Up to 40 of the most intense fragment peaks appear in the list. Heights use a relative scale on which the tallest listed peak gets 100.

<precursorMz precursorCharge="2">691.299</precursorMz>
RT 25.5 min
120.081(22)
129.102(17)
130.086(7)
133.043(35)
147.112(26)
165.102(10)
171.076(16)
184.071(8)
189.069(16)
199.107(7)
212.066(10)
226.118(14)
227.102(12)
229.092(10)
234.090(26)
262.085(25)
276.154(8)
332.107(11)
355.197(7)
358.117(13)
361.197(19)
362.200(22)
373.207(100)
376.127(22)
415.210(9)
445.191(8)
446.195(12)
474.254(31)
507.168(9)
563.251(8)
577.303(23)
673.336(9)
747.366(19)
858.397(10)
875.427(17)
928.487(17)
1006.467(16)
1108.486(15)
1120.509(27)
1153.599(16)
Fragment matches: y1 at 147.11; y2 at 276.15; y3 at 373.21; y4 at 474.25; y6 at 747.37; y7 at 875.43; y8 at 1006.47; y9 at 1120.51; b2 at 262.09; b3 at 376.13; b4 at 507.17; y1-H2O at 129.10; y1-NH3 at 130.09; y3-H2O at 355.20; y7-NH3 at 858.40; b3-H2O at 358.12; a1 at 133.04; a2 at 234.09; internal-TP at 199.11; internal-PE at 227.10
ID: C[Carbamidomethyl]TNMQC[Carbamidomethyl]LTPEK (confidence 99%)
Elemental formula: C54H92N16O20S3; Calculated mass: 1380.5836 Da; Share of listed intensity explained: 61%; Cleavages seen: 8 of 10; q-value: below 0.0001; Stretches of unproven order: C1-T2, C6-L7

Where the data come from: The sample comes from Actinia fragacea. The sample: material: nematocysts; extract: SDT buffer protein extract, trypsin digest. Digestion: trypsin. The instrument used was Q Exactive HF.